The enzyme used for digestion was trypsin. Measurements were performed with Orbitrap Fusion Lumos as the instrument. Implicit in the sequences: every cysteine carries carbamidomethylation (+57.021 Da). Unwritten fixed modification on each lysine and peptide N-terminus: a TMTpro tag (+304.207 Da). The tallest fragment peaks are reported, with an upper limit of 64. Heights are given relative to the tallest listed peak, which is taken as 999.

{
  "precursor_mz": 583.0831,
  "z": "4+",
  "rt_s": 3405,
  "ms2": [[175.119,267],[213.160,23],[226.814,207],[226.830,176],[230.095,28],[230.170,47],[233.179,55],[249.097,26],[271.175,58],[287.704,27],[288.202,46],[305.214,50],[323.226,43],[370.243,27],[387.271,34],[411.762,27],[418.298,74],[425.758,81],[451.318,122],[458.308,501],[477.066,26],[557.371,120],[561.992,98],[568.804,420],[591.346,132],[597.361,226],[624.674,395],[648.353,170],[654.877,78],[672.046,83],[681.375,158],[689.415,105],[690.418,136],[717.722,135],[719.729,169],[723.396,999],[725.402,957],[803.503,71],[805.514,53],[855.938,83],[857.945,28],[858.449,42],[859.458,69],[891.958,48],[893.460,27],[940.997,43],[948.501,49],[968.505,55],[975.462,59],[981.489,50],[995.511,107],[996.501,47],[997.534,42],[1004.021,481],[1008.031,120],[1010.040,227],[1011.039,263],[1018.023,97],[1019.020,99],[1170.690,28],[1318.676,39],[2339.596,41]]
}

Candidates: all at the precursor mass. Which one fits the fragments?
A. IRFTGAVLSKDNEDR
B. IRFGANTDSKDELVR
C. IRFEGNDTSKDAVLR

It is C, IRFEGNDTSKDAVLR. b and y ions matched: 4 for A, 5 for B and 13 for C.

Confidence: 99%
Peak assignments: 175.119 y1; 271.175 y2-NH3; 287.704 b2 2+; 288.202 y2; 305.214 intact tag; 370.243 y3-NH3; 387.271 y3; 418.298 b1; 425.758 b4 2+; 458.308 y4; 557.371 b2-NH3; 568.804 b7 2+; 597.361 y8 2+; 624.674 b11 3+; 648.353 b12 3+; 654.877 y9 2+; 681.375 b13 3+